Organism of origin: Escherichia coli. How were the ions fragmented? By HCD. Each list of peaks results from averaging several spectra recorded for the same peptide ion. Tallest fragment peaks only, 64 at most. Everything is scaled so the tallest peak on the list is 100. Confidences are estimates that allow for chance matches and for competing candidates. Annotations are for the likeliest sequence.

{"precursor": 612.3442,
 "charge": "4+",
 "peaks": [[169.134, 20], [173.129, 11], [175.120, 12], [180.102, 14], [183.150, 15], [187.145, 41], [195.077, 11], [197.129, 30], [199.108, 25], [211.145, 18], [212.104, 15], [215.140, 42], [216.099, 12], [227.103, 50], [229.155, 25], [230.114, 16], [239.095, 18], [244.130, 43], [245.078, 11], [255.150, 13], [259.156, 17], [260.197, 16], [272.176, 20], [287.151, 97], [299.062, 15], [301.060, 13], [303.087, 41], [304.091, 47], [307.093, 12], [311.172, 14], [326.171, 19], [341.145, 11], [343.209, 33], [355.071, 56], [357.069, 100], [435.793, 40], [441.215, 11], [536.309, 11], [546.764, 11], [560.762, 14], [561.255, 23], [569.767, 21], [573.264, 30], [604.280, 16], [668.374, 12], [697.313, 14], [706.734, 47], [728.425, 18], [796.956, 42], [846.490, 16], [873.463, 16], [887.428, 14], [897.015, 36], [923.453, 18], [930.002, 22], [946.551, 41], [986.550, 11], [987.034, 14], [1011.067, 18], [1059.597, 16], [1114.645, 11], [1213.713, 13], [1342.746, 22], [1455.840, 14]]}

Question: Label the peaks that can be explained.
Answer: y2 +IK 260.197 | y3(2+) +L 187.145 | y7(2+) 435.793 | y9 +ED 1114.645 | y10 +V 1213.713 | y12 +LE 1455.840 | y12(2+) 728.425 | y13(2+) +H 796.956 | y14(2+) +V 846.490 | y15(2+) +T 897.015 | y16(2+) +V 946.551 | y17(2+) +E 1011.067 | y18(2+) +P 1059.597 | y18(3+) 706.734 | b2 +LT 215.140 | b2-H2O 197.129 | b3-H2O 311.172 | internal-PEV 326.171 | internal-NPE 341.145

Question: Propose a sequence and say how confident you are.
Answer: LTNPEVTVHLEVEDDRLLLIK
How sure: confident